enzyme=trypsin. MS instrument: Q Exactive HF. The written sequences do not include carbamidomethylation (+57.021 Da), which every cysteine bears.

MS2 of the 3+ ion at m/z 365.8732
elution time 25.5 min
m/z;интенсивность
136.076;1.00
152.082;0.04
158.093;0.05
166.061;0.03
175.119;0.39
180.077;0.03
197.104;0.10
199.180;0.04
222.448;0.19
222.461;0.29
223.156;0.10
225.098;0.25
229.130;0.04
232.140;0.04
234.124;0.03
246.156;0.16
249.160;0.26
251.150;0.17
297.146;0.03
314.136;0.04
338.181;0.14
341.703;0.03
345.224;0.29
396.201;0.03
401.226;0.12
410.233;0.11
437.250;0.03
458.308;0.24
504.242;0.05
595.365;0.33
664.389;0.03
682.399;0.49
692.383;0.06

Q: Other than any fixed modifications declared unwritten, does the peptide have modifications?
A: None to report.

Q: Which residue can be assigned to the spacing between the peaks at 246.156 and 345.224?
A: That is a gap of 99.068, so it matches valine (V) (residue mass 99.068).

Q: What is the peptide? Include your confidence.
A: YIHSHLVAR (confidence 99%)

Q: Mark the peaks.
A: 136.076 [imm Y] | 158.093 [y1-NH3] | 175.119 [y1] | 197.104 [int(HS-CO)] | 223.156 [int(IH-CO)] | 225.098 [int(HS)] | 229.130 [y2-NH3] | 246.156 [y2] | 249.160 [a2] | 251.150 [int(IH)] | 338.181 [int(IHS)] | 341.703 [y6(2+)] | 345.224 [y3] | 396.201 [b3-H2O] | 401.226 [y7-H2O(2+)] | 410.233 [y7(2+)] | 437.250 [int(SHLV)] | 458.308 [y4] | 595.365 [y5] | 664.389 [y6-H2O] | 682.399 [y6]

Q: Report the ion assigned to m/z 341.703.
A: The signal at m/z 341.703 is annotated y6(2+): the last 6 residues (SHLVAR), charge 2+.

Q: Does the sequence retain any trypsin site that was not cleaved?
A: Zero.

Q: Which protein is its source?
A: 5'-AMP-activated protein kinase subunit beta-1 (KK1_020154, A0A151U9J1), residues 183 to 191.

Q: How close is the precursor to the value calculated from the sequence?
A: m/z calculated: 365.8734. Resulting error: -0.7 ppm.